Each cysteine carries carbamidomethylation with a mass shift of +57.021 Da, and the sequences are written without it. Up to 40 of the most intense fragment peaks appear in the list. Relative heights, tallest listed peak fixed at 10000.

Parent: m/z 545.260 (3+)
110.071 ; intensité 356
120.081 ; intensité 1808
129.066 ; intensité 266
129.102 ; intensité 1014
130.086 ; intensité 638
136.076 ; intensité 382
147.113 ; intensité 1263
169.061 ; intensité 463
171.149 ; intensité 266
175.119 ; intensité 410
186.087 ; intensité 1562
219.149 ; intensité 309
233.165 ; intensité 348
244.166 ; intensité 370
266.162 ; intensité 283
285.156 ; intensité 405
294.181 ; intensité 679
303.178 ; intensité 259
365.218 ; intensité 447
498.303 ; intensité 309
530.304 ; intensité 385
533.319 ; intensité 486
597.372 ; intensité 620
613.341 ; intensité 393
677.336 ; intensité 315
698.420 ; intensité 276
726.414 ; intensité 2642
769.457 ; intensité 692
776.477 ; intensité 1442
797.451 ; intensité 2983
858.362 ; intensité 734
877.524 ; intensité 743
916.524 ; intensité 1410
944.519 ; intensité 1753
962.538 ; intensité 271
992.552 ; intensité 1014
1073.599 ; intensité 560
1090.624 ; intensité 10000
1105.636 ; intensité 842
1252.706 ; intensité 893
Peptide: HVLDYDDVM[+15.9949]NLQR
Match confidence: 0.90
Mods: oxidation on M9 | Elemental formula: C69H108N20O24S | Calculated monoisotopic mass: 1632.7566 Da | Precursor neutral mass: 1632.758 Da | Residues the ladder does not order: H1-D7, N10-L11
Interpreted peaks: 110.07 = immonium H; 136.08 = immonium Y; 175.12 = y1; 303.18 = y2; 530.30 = y4; 613.34 = y5-CH4SO; 677.34 = y5; 858.36 = b7
Likely co-fragmented peptide: RLEVVEAFK [z=2] - 147.11 = y1; 294.18 = y2; 365.22 = y3; 498.30 = b4; 597.37 = b5; 726.41 = b6; 797.45 = b7; 944.52 = b8

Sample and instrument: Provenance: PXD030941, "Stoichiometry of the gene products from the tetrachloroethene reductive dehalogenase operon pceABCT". Protease: trypsin. The instrument in this experiment was Orbitrap Exploris 480.